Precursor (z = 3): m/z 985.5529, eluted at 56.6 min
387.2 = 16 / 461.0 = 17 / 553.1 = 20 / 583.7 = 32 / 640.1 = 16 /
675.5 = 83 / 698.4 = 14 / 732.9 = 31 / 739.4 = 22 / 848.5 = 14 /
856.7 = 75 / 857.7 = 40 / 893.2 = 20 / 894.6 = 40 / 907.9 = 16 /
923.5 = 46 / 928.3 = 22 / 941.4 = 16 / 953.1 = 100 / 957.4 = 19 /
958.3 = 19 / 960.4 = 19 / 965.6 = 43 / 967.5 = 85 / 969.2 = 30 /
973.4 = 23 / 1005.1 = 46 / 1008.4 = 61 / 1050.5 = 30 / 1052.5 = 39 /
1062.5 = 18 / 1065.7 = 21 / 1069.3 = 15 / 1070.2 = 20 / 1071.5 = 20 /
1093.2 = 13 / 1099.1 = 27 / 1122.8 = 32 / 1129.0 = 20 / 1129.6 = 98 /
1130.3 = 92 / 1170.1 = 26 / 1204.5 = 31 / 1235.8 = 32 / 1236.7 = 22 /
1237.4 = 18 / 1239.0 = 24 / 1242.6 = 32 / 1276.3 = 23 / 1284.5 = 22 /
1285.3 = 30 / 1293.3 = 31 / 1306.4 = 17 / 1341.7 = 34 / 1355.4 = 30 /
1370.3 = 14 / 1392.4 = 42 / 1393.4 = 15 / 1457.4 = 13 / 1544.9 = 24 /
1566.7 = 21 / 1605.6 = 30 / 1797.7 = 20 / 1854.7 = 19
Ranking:
#1 TGDIPKVLN(+0.98)GLGIAIVSTSEGVITDKEAR | medium
#2 TGDIPKVLNGLGIAIVSTSEGVITDKEAR picked at isotope +1 | very low
Deamidation and a 13C precursor both add about 1 Da.
Protein: Small ribosomal subunit protein uS8 (rpsH, A0A2T5IPA9) | Location: 91-119 | Protein's organism: Trichococcus patagoniensis
Assignments, assuming the first: {"b4": 387.2, "b12++": 583.7, "b15++": 732.9, "y26+++ or y17++": 894.6, "y18++": 923.5, "y20++": 1008.4, "b22++": 1062.5, "y22++": 1122.8, "y11": 1204.5, "y25++": 1284.5, "y26++": 1341.7, "b27++": 1355.4, "b16-H2O": 1544.9}

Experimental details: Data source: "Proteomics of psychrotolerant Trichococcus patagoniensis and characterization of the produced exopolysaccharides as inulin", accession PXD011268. The sample derives from Trichococcus patagoniensis. Recorded for this sample: strain: DSM 18806T; material: cells; treatment: growth at 0 °C; extract: French press lysate, in-gel tryptic digest; fraction: gel slice d. The enzyme used for digestion was trypsin. The fragmentation method was CID, and the measurements were made on LTQ Orbitrap. Low-resolution MS/MS; allow 0.5 m/z on fragment masses.